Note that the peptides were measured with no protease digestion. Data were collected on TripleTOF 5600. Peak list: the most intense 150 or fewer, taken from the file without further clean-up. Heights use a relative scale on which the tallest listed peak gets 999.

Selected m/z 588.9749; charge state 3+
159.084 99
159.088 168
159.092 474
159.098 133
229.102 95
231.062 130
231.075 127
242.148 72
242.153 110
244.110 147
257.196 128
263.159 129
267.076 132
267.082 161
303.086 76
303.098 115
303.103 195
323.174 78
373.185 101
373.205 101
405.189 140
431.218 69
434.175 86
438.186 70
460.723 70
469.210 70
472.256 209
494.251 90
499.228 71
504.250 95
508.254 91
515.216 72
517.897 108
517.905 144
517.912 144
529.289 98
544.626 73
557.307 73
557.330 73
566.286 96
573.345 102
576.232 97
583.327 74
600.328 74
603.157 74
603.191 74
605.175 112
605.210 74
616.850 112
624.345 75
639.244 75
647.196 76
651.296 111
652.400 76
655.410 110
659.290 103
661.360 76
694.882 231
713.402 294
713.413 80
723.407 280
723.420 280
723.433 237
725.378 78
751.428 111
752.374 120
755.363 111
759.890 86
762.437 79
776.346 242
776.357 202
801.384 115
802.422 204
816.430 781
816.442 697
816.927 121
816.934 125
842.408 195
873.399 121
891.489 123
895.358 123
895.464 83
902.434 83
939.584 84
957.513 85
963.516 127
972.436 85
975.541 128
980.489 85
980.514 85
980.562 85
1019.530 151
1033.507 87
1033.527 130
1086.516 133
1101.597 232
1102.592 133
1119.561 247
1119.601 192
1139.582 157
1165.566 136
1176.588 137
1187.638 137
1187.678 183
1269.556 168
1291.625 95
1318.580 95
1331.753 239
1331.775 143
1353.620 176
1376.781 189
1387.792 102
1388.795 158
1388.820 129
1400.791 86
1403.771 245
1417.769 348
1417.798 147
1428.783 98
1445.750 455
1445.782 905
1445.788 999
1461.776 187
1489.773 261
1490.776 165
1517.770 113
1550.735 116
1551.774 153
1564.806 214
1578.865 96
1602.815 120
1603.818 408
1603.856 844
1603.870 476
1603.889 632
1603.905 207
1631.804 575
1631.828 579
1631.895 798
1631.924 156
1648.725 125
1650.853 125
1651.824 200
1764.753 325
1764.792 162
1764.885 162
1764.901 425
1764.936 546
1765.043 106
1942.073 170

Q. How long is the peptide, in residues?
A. 15 residues in total.

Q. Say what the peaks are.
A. y4+ = 434.18, y7+ +RIV = 802.42, y12++ = 725.38, y13+ +D = 1564.81, y14+ +S = 1651.82, b4+ = 472.26, b6+ +LQ = 713.40, b8+ +YS = 963.52, b9+ +R = 1119.60, b10++ +I = 616.85, b11+ +V = 1331.75, b12+ +G = 1388.80, b12++ = 694.88, b13+ +G = 1445.79, b13++ = 723.41, b14+ +W = 1631.90, b14++ = 816.44, y5-H2O+ = 515.22, b9-H2O+ = 1101.60, b13-NH3+ = 1428.78, a13+ = 1417.80, a14+ = 1603.89, precursor+ = 1764.94, Imm-W = 159.09, b14++ 13C = 816.93, b9-H2O+ 13C = 1102.59

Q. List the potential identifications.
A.
1. LSDRLQYSRIVGGWD, 99%

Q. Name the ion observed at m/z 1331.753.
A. The annotation at m/z 1331.753 is b11+, which stands for the first 11 residues (LSDRLQYSRIV), charge 1+.

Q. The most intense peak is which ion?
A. The annotation at m/z 1445.788 is b13+, which stands for the first 13 residues (LSDRLQYSRIVGG), charge 1+.

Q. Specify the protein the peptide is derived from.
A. L-amino-acid oxidase (IL4I1, Q96RQ9), residues 253 to 267.

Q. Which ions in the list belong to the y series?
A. y4, y7, y12, y13 and y14.